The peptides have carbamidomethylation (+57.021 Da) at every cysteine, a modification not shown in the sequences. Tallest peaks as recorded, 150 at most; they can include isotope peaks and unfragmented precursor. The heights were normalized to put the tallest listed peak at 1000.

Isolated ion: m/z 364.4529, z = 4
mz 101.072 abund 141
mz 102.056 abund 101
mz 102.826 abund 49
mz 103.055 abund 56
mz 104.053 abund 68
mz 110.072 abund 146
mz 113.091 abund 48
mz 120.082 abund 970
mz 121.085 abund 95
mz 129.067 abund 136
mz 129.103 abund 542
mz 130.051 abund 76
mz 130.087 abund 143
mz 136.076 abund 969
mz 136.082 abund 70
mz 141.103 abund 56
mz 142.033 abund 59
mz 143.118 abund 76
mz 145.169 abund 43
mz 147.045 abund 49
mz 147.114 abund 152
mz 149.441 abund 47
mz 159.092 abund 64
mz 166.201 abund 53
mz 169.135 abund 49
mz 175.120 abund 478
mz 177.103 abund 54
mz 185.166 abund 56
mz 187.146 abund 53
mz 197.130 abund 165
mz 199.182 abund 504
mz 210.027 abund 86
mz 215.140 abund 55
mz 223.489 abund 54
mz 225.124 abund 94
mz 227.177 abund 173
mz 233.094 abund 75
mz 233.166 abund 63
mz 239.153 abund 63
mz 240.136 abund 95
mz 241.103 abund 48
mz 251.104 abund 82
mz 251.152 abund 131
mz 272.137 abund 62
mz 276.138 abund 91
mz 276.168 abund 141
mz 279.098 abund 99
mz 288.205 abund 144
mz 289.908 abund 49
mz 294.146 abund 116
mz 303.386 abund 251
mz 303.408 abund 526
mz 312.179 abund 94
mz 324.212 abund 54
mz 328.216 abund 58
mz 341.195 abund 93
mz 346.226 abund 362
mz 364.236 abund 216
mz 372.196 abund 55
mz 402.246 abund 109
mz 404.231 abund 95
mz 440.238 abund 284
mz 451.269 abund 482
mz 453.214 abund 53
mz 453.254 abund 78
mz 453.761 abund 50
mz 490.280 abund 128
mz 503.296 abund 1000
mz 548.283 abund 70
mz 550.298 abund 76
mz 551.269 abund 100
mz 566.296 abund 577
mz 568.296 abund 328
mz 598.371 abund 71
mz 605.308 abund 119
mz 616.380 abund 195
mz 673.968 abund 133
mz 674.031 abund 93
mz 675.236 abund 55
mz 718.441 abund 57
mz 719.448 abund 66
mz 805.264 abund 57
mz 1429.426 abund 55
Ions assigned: 175.120 y1 +R, 312.179 y2 +H, 440.238 y3 +Q, 568.296 y4 +Q, 341.195 y5²⁺ +I, 404.231 b3 +KQF, 551.269 y4-NH3, 276.138 y4-NH3²⁺, 453.254 y7-NH3²⁺, 239.153 b2-H2O, 240.136 b2-NH3, 101.072 immonium Q, 102.056 immonium E, 110.072 immonium H, 120.082 immonium F, 121.085 immonium F isotope
Putative IDs:
#1 KQFEQLIQQHR (confidence 99%)
Modified residues: none | Calculated monoisotopic mass: 1453.7790 Da | Intensity explained: 24% | Cleavages seen: 6 of 10 | Species: Drosophila melanogaster | Precursor neutral mass: 1453.782 Da | Order taken from the database: K1-F3, E4-L6

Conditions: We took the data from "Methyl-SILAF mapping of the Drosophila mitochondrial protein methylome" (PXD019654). The material is from Drosophila melanogaster. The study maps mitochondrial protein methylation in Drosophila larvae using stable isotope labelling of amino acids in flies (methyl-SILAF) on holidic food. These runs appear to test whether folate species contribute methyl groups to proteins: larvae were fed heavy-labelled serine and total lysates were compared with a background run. Proteolysis was carried out with trypsin. Method used for fragmentation: HCD.